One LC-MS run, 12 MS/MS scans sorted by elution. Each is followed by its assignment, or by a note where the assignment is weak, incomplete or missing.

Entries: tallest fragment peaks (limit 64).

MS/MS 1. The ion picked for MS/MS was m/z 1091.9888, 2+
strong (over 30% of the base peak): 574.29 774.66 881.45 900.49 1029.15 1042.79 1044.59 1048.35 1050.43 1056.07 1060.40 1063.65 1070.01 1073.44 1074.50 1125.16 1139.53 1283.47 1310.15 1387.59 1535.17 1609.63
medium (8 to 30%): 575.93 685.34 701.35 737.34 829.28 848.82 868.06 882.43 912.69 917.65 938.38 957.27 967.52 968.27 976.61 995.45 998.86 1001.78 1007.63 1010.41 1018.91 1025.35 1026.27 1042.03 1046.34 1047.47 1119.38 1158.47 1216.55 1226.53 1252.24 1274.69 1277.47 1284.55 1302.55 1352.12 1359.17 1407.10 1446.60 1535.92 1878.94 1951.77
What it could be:
  [TMTpro]-GSGGSSYGSGGGSYGSGGGGGGGR 90%
Organism: Homo sapiens
Neutral mass: 2181.963 Da
Fragment ions: 574.29: y8, 701.35: y10-NH3, 737.34: b6, 868.06: y22^2, 881.45: y11, 900.49: b7, 957.27: b8, 968.27: y12, 1025.35: y13, 1044.59: b9, 1139.53: y15, 1158.47: b11, 1226.53: y16, 1283.47: y17, 1302.55: b13, 1446.60: y18, 1609.63: b16, 1951.77: b22

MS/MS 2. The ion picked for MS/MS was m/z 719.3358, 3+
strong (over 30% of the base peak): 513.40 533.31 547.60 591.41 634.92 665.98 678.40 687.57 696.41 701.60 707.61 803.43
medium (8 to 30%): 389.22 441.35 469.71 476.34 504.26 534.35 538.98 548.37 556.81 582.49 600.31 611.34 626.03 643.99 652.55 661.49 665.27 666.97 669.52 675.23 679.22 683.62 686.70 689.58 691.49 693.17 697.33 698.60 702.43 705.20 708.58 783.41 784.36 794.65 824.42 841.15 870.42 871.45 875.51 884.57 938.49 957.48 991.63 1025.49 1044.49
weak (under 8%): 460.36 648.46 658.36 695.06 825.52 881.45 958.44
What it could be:
  [TMTpro]-NQGGYGGSSSSSSYGSGR[Deamidated]R 90%
Neutral mass: 2154.986 Da
Fragment ions: 389.22: y3, 476.34: y4, 533.31: y5, 534.35: y5 isotope, 556.81: b9^2, 591.41: b10-H2O^2, 600.31: b10^2, 634.92: b11-H2O^2, 643.99: b11^2, 661.49: b4, 678.40: b12-H2O^2 or y6-H2O, 687.57: b12^2, 696.41: y6, 697.33: y6 isotope, 783.41: y7, 784.36: y7 isotope, 803.43: b14-H2O^2, 824.42: b5, 825.52: b5 isotope, 841.15: b15^2, 870.42: y8, 871.45: y8 isotope, 881.45: b6, 884.57: b16^2, 938.49: b7, 957.48: y9, 958.44: y9 isotope, 991.63: b18^2, 1025.49: b8, 1044.49: y10

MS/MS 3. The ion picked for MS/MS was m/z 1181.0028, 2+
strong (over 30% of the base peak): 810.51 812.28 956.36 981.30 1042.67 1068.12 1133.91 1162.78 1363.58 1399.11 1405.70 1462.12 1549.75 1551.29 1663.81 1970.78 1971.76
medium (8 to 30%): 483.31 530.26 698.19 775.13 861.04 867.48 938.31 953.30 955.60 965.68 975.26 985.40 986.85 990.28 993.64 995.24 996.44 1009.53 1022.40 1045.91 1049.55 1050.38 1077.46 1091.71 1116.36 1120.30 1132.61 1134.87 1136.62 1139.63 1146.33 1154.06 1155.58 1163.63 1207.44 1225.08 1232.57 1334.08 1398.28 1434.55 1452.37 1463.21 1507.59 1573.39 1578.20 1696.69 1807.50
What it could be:
  [TMTpro]-GGGGGGYGSGGSSYGSGGGSYGSGGGG 85%
Organism: Homo sapiens
Neutral mass: 2359.991 Da
Fragment ions: 698.19: y9, 810.51: b7, 812.28: y11, 867.48: b8, 938.31: y13-H2O, 956.36: y13, 993.64: b10-H2O, 1155.58: b12, 1405.70: b14, 1549.75: b16, 1551.29: y20, 1663.81: b18, 1696.69: y21-H2O, 1970.78: b21, 1971.76: b21 isotope

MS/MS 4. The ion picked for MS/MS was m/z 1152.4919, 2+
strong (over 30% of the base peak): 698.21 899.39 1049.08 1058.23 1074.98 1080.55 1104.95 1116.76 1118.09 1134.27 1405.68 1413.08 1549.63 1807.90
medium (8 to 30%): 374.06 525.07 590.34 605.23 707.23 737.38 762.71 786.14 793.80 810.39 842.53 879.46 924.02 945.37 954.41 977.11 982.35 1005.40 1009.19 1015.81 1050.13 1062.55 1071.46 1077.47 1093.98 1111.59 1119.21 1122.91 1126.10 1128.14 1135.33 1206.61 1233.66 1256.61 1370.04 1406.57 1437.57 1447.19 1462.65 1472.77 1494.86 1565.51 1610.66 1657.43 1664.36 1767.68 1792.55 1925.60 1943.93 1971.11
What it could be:
  [TMTpro]-GGGGGGYGSGGSSYGSGGGSYGSGGG 90%
Organism: Homo sapiens
Neutral mass: 2302.969 Da
Fragment ions: 590.34: b5, 698.21: y9, 737.38: y10-H2O, 810.39: b7, 842.53: y11, 899.39: y12, 954.41: b9, 1062.55: y13, 1405.68: b14, 1406.57: b14 isotope, 1437.57: y18, 1462.65: b15, 1549.63: b16, 1657.43: y20, 1807.90: b20

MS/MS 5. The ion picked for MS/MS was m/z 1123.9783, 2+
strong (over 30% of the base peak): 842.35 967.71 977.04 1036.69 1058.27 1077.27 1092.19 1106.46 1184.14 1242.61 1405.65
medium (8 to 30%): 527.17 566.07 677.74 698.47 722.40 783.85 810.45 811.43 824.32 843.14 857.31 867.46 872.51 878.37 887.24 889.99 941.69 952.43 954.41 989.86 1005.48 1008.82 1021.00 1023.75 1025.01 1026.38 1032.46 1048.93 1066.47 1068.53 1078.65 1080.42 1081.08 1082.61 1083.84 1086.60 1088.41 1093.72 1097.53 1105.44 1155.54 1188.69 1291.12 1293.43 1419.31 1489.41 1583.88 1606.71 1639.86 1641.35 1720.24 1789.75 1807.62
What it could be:
  [TMTpro]-GGGGGGYGSGGSSYGSGGGSYGSGG 90%
Organism: Homo sapiens
Neutral mass: 2245.942 Da
Fragment ions: 527.17: y6, 810.45: b7, 811.43: b7 isotope, 824.32: y11-H2O, 842.35: y11, 867.46: b8, 954.41: b9, 1005.48: y12, 1068.53: b11, 1155.54: b12, 1242.61: b13, 1293.43: y16, 1405.65: b14, 1606.71: b17, 1789.75: b20-H2O

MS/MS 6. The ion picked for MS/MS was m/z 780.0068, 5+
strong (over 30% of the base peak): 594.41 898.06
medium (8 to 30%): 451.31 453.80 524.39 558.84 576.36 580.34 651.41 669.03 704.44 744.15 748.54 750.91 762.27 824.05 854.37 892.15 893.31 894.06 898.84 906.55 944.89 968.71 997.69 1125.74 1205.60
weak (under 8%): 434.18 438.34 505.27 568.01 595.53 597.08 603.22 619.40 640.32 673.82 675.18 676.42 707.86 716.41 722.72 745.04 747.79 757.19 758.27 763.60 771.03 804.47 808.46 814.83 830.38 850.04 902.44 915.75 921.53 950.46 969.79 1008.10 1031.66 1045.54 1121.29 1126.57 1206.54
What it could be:
  [TMTpro]-EELQAN[Deamidated]GSAPAADK[TMTpro]EEPAAAGSGAASPSAAEK[TMTpro] 90%
Organism: Homo sapiens
Neutral mass: 3894.998 Da
Fragment ions: 434.18: b1, 451.31: y1, 453.80: y6^2, 580.34: y2, 594.41: b9-H2O^2, 640.32: y11^2, 651.41: y3, 669.03: y12^2, 704.44: y4-H2O or y13^2, 804.47: b4, 824.05: y16^2, 898.06: y23^3, 906.55: y6, 1125.74: b16^2, 1205.60: b9, 1206.54: b9 isotope

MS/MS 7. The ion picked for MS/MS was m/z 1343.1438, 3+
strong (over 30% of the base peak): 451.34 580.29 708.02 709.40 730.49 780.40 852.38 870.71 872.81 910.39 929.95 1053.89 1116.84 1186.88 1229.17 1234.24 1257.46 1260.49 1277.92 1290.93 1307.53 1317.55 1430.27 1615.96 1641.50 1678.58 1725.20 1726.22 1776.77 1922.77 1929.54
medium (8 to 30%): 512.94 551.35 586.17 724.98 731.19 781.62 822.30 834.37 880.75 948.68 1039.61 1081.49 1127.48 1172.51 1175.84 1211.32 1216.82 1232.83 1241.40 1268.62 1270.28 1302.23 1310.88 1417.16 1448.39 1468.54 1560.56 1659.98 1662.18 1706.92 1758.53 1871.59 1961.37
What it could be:
  LAADEDDDDDDEEDDDEDDDDDDFDDEEAEEK[TMTpro] 90%
Organism: Homo sapiens
Neutral mass: 4026.410 Da
Fragment ions: 451.34: y1, 580.29: y2, 709.40: y3, 724.98: b13^2, 730.49: b7, 780.40: y4, 880.75: y12^2, 1172.51: b11-H2O, 1175.84: y17^2, 1232.83: y18^2, 1268.62: y8, 1290.93: y19^2, 1448.39: b13, 1659.98: b29^2, 1678.58: b15, 1706.92: y26^2

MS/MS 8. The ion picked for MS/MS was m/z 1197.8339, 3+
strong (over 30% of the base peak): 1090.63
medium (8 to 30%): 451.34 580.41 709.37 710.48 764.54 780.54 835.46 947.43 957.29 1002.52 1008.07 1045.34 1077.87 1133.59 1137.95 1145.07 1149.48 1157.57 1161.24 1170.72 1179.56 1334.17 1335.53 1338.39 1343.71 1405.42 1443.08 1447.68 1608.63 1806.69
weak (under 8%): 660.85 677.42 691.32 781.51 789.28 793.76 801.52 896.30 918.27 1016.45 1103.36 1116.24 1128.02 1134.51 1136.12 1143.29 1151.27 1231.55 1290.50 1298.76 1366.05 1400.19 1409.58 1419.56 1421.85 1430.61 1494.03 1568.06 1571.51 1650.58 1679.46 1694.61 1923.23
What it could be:
  [TMTpro]-APDAEDEEEEEEEDEEDEEEEAEEK[TMTpro] via the M+1 peak 90%
Organism: Homo sapiens
Neutral mass: 3590.480 Da (M+1 peak)
Fragment ions: 451.34: y1, 580.41: y2, 691.32: y3-H2O, 709.37: y3, 710.48: b10^2, 780.54: y4, 781.51: y4 isotope, 835.46: y11^2, 957.29: y13^2, 1090.63: b16^2, 1133.59: a8, 1149.48: y7-H2O, 1151.27: y16^2, 1290.50: b9, 1335.53: y19-H2O^2, 1419.56: b10, 1806.69: b13

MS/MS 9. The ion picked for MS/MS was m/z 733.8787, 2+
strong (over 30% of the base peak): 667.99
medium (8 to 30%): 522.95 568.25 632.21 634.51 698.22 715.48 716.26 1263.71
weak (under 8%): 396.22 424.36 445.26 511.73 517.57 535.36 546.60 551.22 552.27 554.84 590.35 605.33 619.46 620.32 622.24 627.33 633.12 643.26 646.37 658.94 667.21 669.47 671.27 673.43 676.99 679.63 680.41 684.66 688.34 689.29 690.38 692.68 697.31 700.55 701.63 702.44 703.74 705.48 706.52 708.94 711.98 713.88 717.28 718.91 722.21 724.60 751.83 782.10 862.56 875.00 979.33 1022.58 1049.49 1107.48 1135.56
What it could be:
  [TMTpro]-LVESEC[Carbamidomethyl]LQAN 99%
Organism: Homo sapiens
Neutral mass: 1465.743 Da
Fragment ions: 445.26: y4, 517.57: b2, 605.33: y5, 646.37: b3, 705.48: a4, 715.48: b4-H2O, 716.26: y6-H2O, 862.56: b5, 1022.58: b6, 1049.49: y9, 1135.56: b7, 1263.71: b8

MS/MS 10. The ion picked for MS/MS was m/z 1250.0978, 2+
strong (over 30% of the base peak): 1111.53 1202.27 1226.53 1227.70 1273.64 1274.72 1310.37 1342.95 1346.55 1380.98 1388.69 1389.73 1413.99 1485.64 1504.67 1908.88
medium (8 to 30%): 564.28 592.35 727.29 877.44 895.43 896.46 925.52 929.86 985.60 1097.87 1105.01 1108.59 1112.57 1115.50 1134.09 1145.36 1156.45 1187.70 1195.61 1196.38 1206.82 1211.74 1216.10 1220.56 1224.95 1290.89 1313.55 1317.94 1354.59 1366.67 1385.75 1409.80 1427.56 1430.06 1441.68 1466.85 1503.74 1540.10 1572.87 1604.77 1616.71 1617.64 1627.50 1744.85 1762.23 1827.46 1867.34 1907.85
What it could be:
  [TMTpro]-ASEYQLN[Deamidated]DSAGYYLSDLER 99%
Organism: Homo sapiens
Neutral mass: 2498.181 Da
Fragment ions: 564.28: a3, 592.35: b3, 727.29: a4, 877.44: y7-H2O, 895.43: y7, 1111.53: b7, 1112.57: b7 isotope, 1115.50: y9, 1226.53: b8, 1227.70: b8 isotope, 1273.64: y11, 1274.72: y11 isotope, 1313.55: b9, 1366.67: b10-H2O, 1388.69: y12, 1389.73: y12 isotope, 1441.68: b11, 1503.74: y13, 1604.77: b12, 1616.71: y14, 1617.64: y14 isotope, 1744.85: y15, 1907.85: y16, 1908.88: y16 isotope

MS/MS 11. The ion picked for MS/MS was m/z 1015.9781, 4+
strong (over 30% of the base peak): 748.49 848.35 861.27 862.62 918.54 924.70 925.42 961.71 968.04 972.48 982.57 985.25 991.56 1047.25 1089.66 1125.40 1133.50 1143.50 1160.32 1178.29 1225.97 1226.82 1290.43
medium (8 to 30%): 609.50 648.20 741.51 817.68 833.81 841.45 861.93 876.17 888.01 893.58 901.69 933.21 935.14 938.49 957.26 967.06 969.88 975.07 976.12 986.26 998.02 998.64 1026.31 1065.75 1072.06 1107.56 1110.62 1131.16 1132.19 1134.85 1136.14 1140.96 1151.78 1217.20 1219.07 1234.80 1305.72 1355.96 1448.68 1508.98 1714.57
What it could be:
  [TMTpro]-DNLTLWTSDMQGDGEEQNK[TMTpro]EALQDVEDENQ via the M+1 peak 85%
Organism: Homo sapiens
Neutral mass: 4059.883 Da (M+1 peak)
Fragment ions: 748.49: b4, 848.35: y7, 861.27: b5 or y12^2, 918.54: y13^2, 982.57: y14^2, 1047.25: y15^2, 1089.66: y9, 1131.16: y17-H2O^2, 1160.32: y10, 1217.20: y19-H2O^2, 1225.97: y19^2, 1290.43: y20^2, 1355.96: y21^2

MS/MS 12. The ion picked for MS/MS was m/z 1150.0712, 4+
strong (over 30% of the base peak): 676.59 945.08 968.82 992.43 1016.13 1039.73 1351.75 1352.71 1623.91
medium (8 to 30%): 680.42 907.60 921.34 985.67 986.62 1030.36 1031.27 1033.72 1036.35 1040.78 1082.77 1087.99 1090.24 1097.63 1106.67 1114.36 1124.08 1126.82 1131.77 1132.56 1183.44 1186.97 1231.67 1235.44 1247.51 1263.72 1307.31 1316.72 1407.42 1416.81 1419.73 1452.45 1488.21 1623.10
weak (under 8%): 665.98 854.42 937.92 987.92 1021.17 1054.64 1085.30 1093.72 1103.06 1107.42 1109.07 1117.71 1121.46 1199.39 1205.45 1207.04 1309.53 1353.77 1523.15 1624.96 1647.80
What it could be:
  [TMTpro]-VDIDEFDENK[TMTpro]FVDEQEEAAAAAAEPGPDPSEVDGLLR via the M+1 peak 65%
Neutral mass: 4596.256 Da (M+1 peak)
Fragment ions: 676.59: y13^2, 907.60: b10^2, 985.67: y9, 986.62: y9 isotope, 1351.75: y13, 1352.71: y13 isotope, 1416.81: b19^2, 1452.45: b20^2, 1488.21: b21^2, 1623.10: y16

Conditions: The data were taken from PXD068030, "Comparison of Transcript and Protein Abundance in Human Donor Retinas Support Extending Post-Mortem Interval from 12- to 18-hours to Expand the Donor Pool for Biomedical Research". The sample under study is from Homo sapiens. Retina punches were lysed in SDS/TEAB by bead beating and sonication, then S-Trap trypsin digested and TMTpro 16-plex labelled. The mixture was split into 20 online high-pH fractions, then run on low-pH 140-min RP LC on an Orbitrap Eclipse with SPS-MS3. The sample: material: retina (macular punch inferior to fovea); mixed in multiplex: post-mortem interval 12 h and 18 h, 7 donors; fraction: high pH fraction 17% acetonitrile. Cleavage enzyme: trypsin. Which instrument and fragmentation? Orbitrap Eclipse and CID. Low-resolution MS/MS; allow 0.5 m/z on fragment masses.